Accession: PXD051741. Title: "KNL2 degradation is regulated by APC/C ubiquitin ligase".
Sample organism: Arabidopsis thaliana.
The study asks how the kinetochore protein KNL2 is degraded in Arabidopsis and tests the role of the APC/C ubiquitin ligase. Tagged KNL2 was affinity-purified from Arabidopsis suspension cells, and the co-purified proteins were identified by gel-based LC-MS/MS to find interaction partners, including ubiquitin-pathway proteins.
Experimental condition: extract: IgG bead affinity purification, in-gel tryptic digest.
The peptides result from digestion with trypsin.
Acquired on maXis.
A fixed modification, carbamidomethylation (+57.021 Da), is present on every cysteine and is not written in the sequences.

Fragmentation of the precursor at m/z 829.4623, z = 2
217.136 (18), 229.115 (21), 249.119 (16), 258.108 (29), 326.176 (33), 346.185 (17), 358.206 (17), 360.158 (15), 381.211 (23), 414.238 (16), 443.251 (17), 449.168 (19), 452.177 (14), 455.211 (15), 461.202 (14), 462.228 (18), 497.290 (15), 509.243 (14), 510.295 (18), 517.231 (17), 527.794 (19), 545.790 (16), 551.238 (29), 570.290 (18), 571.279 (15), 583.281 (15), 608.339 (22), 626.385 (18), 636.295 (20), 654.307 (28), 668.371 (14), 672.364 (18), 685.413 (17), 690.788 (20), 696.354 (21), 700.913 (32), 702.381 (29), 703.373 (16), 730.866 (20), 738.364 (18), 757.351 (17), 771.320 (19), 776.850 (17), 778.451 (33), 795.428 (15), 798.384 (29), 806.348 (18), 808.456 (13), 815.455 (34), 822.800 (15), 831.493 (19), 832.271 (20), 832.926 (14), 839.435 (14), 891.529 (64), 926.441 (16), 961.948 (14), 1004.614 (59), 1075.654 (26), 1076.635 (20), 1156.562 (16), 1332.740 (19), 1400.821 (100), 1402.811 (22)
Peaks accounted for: 258.108 b2 | 381.211 y7-17(2+) | 452.177 b4-18 | 510.295 int PDLAI | 583.281 b5 | 608.339 y5 | 636.295 b6-18 | 654.307 b6 | 700.913 y13(2+) | 778.451 y7 | 891.529 y8 | 1004.614 y9 | 1075.654 y10 | 1400.821 y13
Proposed peptide: [Acetyl]-SQPDLAILAVNTFVK
How sure: outside chance, 35%
Other candidates: another sequence or form, favoured, 65%
Measured neutral mass: 1656.910 Da